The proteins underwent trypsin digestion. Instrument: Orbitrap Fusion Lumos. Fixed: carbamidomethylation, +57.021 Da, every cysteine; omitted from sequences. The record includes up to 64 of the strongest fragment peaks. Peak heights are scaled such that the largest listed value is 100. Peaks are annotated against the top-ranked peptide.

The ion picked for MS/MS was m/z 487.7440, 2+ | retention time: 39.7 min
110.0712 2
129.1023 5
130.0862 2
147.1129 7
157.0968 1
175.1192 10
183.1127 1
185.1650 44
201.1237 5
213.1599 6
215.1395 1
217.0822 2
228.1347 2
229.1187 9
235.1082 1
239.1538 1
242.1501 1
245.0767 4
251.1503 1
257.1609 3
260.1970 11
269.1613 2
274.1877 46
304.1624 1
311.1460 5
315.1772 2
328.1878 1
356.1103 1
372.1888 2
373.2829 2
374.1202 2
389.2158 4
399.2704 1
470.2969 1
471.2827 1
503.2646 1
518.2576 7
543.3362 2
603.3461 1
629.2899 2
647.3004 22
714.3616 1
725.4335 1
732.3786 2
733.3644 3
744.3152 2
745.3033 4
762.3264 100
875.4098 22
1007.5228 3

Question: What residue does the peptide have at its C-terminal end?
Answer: Residue: arginine (R).

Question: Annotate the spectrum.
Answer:
- y1, 175.1192
- y2, 274.1877
- y3, 389.2158
- y4, 518.2576
- y5, 647.3004
- y6, 762.3264
- y7, 875.4098
- b2, 213.1599
- b3, 328.1878
- y2-NH3, 257.1609
- y3-NH3, 372.1888
- y5-H2O, 629.2899
- y6-H2O, 744.3152
- y6-NH3, 745.3033
- a2, 185.1650
- int(ID-CO), 201.1237
- int(DE-CO), 217.0822
- int(ID), 229.1187
- int(DE), 245.0767
- int(DEE-H2O), 356.1103
- int(DEE), 374.1202

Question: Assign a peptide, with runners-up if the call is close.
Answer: VIDEEDVR 99%